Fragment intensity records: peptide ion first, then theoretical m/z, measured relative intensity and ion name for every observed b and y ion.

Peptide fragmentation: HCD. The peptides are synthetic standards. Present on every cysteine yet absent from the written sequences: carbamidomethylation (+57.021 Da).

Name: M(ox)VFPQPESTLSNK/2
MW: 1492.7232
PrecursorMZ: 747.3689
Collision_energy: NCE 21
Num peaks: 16
247.111 56 b2
261.156 2 y2
348.188 5 y3
394.180 84 b3
461.272 2 y4
550.783 20 y10++
562.320 2 y5
619.291 13 b5
624.317 48 y11++
649.352 3 y6
845.386 2 b7
875.447 27 y8
1003.505 2 y9
1100.558 100 y10
1146.550 3 b10
1247.627 23 y11

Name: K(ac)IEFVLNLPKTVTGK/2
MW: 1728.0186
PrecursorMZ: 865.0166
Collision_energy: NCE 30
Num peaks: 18
147.113 22 y1
204.134 9 y2
284.197 55 b2
305.182 28 y3
404.250 10 y4
413.239 51 b3
560.308 26 b4
659.376 28 b5
723.422 11 y13++
730.446 100 y7
772.460 24 b6
843.530 22 y8
957.573 49 y9
999.587 8 b8
1070.657 74 y10
1169.725 25 y11
1316.794 19 y12
1445.836 32 y13

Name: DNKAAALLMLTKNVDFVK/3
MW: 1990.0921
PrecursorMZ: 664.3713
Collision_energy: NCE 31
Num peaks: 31
147.113 21 y1
246.181 9 y2
286.145 4 b6++
358.172 14 b3
393.250 15 y3
399.229 3 b8++
425.245 3 y7++
429.209 13 b4
475.769 5 y8++
500.246 2 b5
508.277 4 y4
532.311 5 y9++
597.831 9 y10++
607.345 13 y5
654.373 11 y11++
684.367 9 b7
710.915 11 y12++
721.388 14 y6
746.434 21 y13++
781.952 52 y14++
797.452 13 b8
799.932 4 b15++
817.471 100 y15++
849.483 13 y7
873.466 2 b16++
928.492 8 b9
950.531 22 y8
1041.576 2 b10
1063.615 16 y9
1194.655 13 y10
1307.739 5 y11

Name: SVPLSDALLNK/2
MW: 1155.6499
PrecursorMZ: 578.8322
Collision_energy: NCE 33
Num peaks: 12
147.113 7 y1
187.108 14 b2
261.156 21 y2
284.160 2 b3
374.240 14 y3
485.782 100 y9++
487.324 8 y4
558.361 15 y5
673.388 11 y6
760.420 97 y7
873.504 39 y8
970.557 38 y9

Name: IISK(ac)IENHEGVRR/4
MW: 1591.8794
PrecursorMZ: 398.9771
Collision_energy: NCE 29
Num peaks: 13
175.119 12 y1
227.175 4 b2
244.159 2 y4++
377.209 5 y6++
427.234 10 y10+++
434.231 19 y7++
456.244 7 y11+++
487.310 6 y4
498.752 47 y8++
555.294 100 y9++
631.841 5 b11++
640.347 17 y10++
683.863 39 y11++